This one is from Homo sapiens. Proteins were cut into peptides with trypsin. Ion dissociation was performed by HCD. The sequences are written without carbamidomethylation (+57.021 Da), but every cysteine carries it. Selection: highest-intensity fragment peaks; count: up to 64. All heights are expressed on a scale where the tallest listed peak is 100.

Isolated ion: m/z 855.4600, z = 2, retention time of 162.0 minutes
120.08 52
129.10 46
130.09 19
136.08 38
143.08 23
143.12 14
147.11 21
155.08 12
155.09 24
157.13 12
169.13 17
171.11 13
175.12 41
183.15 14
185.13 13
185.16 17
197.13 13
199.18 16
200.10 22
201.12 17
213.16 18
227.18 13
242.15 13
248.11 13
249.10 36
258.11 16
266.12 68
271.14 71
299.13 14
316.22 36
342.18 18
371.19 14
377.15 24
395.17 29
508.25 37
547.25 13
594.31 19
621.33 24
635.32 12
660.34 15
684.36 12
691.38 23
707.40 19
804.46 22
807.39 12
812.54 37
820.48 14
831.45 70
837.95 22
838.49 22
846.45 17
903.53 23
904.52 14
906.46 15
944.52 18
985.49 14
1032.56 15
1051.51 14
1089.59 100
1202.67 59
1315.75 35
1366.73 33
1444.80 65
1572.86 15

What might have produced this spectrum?
HQQ[+0.9840]LLGEVLTQLSSR, almost certain, 99%

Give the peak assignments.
{"internal-LG-28": 143.12, "internal-LG": 171.11, "y1": 175.12, "internal-VL-28": 185.16, "internal-LL-28": 199.18, "internal-LS": 201.12, "internal-VL": 213.16, "internal-LL": 227.18, "internal-QL": 242.15, "b2-18": 248.11, "b2-17": 249.10, "internal-QQ[+0.9840]": 258.11, "b2": 266.12, "internal-QQ[+0.9840]L": 371.19, "b3-18": 377.15, "b3": 395.17, "b4": 508.25, "b5": 621.33, "b6-18": 660.34, "y6": 691.38, "y7": 804.46, "b7": 807.39, "prec-18^2+": 846.45, "y8": 903.53, "b8": 906.46, "y9": 1032.56, "y10": 1089.59, "y11": 1202.67, "y12": 1315.75, "y13": 1444.80, "y14": 1572.86}

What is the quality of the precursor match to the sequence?
m/z (calc) = 855.4627; error = -3.1 ppm.